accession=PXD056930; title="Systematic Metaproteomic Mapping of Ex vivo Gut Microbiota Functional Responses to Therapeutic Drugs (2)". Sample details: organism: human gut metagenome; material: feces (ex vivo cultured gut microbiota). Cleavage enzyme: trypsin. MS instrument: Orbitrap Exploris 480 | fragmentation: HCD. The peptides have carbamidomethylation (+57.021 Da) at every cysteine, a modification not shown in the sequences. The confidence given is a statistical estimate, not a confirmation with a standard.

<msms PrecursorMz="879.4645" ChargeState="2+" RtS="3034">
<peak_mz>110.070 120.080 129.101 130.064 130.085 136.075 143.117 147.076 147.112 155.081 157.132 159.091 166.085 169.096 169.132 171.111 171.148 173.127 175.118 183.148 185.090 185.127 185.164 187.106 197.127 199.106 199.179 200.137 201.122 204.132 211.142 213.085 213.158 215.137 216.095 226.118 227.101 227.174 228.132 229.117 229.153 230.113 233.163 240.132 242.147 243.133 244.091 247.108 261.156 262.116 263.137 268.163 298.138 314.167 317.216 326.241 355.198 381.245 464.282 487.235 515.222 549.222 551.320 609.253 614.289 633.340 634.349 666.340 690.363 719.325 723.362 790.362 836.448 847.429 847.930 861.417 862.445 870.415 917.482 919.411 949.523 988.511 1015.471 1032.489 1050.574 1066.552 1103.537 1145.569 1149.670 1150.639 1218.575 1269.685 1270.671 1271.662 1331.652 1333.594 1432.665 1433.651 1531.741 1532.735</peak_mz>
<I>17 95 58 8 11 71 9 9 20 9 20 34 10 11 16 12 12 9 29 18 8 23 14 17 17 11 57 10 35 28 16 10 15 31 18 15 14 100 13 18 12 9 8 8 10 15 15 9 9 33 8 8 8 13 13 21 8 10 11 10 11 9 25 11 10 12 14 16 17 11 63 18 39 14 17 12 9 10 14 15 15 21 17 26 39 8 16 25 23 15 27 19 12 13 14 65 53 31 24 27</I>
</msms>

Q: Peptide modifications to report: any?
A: Nope.

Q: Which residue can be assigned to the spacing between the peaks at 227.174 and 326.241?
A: It works out to 99.067, which fits valine (V) (residue mass 99.068).

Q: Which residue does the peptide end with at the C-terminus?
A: Arginine (R).

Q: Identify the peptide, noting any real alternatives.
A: ILVVDDDANICELLR (0.99)

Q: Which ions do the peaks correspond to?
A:
ion	m/z
y1	175.118
a2	199.179
b2	227.174
internal VVD	314.167
b3	326.241
y5	690.363
y7	917.482
y8	988.511
y9	1103.537
y10	1218.575
y11	1333.594
y12	1432.665
y13	1531.741
y13 isotope	1532.735